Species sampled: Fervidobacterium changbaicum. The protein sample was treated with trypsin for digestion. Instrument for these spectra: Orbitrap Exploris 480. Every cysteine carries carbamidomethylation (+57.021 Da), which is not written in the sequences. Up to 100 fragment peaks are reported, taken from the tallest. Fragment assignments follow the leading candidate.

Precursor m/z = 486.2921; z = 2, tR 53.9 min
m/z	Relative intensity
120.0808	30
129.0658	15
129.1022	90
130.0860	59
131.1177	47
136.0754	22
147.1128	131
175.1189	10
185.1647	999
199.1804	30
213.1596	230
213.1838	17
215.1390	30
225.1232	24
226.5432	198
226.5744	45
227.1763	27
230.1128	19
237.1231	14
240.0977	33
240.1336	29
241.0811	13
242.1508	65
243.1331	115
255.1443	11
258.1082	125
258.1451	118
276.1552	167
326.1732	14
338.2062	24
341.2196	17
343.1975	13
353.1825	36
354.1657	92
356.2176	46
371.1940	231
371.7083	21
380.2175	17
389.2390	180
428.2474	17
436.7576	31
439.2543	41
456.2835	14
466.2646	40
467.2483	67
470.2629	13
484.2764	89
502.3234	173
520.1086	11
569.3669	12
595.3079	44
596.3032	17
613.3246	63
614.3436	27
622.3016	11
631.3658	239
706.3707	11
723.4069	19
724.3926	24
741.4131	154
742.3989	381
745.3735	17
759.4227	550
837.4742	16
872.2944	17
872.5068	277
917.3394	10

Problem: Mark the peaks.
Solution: y1 = 147.1128, y2 = 276.1552, y3 = 389.2390, y4 = 502.3234, y5 = 631.3658, y6 = 759.4227, y6²⁺ = 380.2175, y7 = 872.5068, y7²⁺ = 436.7576, b2 = 213.1596, b3 = 341.2196, b4 = 470.2629, y1-H2O = 129.1022, y1-NH3 = 130.0860, y2-H2O = 258.1451, y5-NH3 = 614.3436, y6-H2O = 741.4131, y6-NH3 = 742.3989, y7-NH3²⁺ = 428.2474, a2 = 185.1647, internal LL-CO = 199.1804, internal EL-CO = 215.1390, internal EL-H2O = 225.1232, internal LL = 227.1763, internal QE-CO = 230.1128, internal QE-H2O = 240.0977, internal LQ = 242.1508, internal EL = 243.1331, internal QE = 258.1082, internal ELL-H2O = 338.2062, internal LQE-H2O = 353.1825, internal ELL = 356.2176, internal LQE = 371.1940, internal LQEL = 484.2764

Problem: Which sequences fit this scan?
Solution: VLQELLEK
Assignment confidence: confident

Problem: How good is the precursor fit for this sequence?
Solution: m/z calculated: 486.2922. Resulting error: -0.3 ppm.

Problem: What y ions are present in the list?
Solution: y1, y2, y3, y4, y5, y6 and y7.